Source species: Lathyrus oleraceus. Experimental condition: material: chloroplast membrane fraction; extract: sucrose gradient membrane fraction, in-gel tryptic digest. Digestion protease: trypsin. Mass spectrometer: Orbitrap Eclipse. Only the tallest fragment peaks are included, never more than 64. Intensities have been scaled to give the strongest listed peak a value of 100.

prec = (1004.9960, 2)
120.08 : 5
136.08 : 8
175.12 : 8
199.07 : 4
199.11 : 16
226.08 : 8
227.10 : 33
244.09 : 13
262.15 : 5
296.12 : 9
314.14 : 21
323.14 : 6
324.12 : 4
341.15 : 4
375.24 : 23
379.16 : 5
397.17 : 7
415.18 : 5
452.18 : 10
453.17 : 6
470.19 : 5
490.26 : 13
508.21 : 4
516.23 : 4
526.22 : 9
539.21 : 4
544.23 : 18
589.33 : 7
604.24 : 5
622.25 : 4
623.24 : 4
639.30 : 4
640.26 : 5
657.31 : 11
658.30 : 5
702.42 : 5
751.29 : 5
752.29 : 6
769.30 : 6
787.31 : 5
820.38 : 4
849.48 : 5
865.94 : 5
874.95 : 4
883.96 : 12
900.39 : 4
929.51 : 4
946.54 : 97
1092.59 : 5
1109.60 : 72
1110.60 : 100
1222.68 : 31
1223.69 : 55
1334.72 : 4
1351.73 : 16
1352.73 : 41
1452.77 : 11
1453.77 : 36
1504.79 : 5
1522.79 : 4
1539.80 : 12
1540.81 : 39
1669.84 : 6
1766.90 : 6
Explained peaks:
175.12,y1
262.15,y2
375.24,y3
490.26,y4
589.33,y5
702.42,y6
849.48,y7
946.54,y8
1109.60,y9
1222.68,y10
1351.73,y11
1452.77,y12
1539.80,y13
244.09,b2
341.15,b3
470.19,b4
787.31,b7
929.51,y8-NH3
1522.79,y13-NH3
874.95,y15-NH3++
226.08,b2-H2O
323.14,b3-H2O
324.12,b3-NH3
452.18,b4-H2O
539.21,b5-H2O
640.26,b6-H2O
769.30,b7-H2O
199.11,internal PE-CO
227.10,internal PE
296.12,internal PES-H2O
314.14,internal PES
415.18,internal PEST
544.23,internal PESTE
657.31,internal PESTEI
120.08,immonium F
136.08,immonium Y
Peptide call: ENPESTEIYPFLVDLSR
Est. probability: 99%
PTMs: none
Formula: C90H137N21O31
Precursor mass error: -0.7 ppm
Explained intensity: 57%
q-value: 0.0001
From protein: Thioredoxin-like protein cdsp32 (KIW84_060030, A0A9D5A4L7)
Residues: 99-115
Taxon: Pisum sativum
Stretches of unproven order: E1-N2